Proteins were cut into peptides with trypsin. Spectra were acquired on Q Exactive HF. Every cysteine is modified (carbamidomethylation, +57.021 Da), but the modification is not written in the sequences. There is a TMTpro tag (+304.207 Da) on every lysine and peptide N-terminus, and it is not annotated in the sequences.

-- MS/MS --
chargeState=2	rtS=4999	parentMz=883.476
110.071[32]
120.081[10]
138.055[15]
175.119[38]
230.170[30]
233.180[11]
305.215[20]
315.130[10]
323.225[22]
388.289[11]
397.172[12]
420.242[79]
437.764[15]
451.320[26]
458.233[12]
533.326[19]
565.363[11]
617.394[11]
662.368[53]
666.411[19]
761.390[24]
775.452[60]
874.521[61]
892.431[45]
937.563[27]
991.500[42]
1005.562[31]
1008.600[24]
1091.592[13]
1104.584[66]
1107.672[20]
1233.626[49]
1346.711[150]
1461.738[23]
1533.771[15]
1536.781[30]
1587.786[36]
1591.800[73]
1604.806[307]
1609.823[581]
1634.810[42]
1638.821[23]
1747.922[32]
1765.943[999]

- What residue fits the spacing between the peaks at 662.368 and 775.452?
  With a residue mass of 113.084, leucine or isoleucine (L/I) matches the gap of 113.084.

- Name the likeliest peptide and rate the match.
  DIELVMSQANVSR [confident]

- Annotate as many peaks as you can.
  175.119 = y1+ | 305.215 = cleaved tag | 420.242 = b1+ | 458.233 = y4-NH3+ | 533.326 = b2+ | 662.368 = b3+ | 761.390 = y7+ | 775.452 = b4+ | 874.521 = b5+ | 892.431 = y8+ | 991.500 = y9+ | 1005.562 = b6+ | 1104.584 = y10+ | 1233.626 = y11+ | 1346.711 = y12+ | 1765.943 = parent+

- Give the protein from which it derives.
  Nascent polypeptide associated complex subunit alpha (Naca, M0R9L0), residues 2128 to 2140 (not unique: other genes encoding it, 1).

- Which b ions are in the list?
  b1, b2, b3, b4, b5 and b6.

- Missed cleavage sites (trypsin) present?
  There are none.

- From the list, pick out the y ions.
  y1, y7, y8, y9, y10, y11 and y12.